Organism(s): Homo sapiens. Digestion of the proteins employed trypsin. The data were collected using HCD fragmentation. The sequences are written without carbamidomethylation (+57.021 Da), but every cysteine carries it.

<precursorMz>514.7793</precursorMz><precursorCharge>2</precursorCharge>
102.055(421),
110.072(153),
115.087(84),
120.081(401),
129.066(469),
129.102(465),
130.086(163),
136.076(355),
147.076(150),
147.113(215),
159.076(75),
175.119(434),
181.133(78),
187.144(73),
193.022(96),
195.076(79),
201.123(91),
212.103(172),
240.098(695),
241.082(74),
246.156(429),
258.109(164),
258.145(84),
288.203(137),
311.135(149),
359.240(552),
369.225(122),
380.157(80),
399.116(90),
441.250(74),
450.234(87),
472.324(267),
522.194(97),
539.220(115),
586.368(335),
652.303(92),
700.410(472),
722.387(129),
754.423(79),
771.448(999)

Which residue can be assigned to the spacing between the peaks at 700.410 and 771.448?
The gap comes to 71.038. The residue that fits is alanine (A), residue mass 71.037.

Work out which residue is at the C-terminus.
Arginine, i.e. R.

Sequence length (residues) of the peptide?
Peptide length = 9 residues.

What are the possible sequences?
EQANNILAR (very high, 99%)

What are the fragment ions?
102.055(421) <a1>,
110.072(153) <none>,
115.087(84) <none>,
120.081(401) <none>,
129.066(469) <none>,
129.102(465) <none>,
130.086(163) <none>,
136.076(355) <none>,
147.076(150) <none>,
147.113(215) <none>,
159.076(75) <none>,
175.119(434) <y1>,
181.133(78) <none>,
187.144(73) <none>,
193.022(96) <none>,
195.076(79) <none>,
201.123(91) <none>,
212.103(172) <none>,
240.098(695) <b2-H2O>,
241.082(74) <b2-NH3>,
246.156(429) <y2>,
258.109(164) <b2>,
258.145(84) <none>,
288.203(137) <none>,
311.135(149) <b3-H2O>,
359.240(552) <y3>,
369.225(122) <none>,
380.157(80) <none>,
399.116(90) <none>,
441.250(74) <none>,
450.234(87) <none>,
472.324(267) <y4>,
522.194(97) <none>,
539.220(115) <b5-H2O>,
586.368(335) <y5>,
652.303(92) <b6-H2O>,
700.410(472) <y6>,
722.387(129) <none>,
754.423(79) <y7-NH3>,
771.448(999) <y7>

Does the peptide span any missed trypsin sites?
It has none.

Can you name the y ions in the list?
y1, y2, y3, y4, y5, y6 and y7.

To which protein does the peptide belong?
Coagulation factor X (F10, P00742), residues 29 to 37.